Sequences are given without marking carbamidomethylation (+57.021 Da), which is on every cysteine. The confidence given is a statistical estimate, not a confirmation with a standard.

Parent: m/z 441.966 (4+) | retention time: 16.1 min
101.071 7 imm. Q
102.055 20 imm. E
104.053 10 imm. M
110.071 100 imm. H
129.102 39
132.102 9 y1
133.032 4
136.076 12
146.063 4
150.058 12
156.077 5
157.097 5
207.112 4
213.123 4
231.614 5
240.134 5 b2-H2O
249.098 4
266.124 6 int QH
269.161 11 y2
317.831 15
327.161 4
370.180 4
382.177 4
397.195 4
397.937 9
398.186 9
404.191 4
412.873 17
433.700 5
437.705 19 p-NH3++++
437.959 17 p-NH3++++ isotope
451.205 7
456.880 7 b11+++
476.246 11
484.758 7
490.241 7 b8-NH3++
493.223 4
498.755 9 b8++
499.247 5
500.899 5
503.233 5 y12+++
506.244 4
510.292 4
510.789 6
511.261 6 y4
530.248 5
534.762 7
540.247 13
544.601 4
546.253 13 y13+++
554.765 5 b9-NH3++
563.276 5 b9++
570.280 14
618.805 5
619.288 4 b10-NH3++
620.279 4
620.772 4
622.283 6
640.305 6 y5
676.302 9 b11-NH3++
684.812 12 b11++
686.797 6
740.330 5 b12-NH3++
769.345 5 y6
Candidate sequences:
- KEQMRVSHEENQHL, 99%
Mods: none
Share of listed intensity explained: 51%
Precursor neutral mass: 1763.835 Da
Residues whose order the peaks leave open: Q3-H8

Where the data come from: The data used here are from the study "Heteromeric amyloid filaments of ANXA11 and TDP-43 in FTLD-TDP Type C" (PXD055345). The sample was sourced from Homo sapiens. Peptides were generated by digestion with chymotrypsin. How were the spectra acquired? On Q Exactive Plus, using HCD.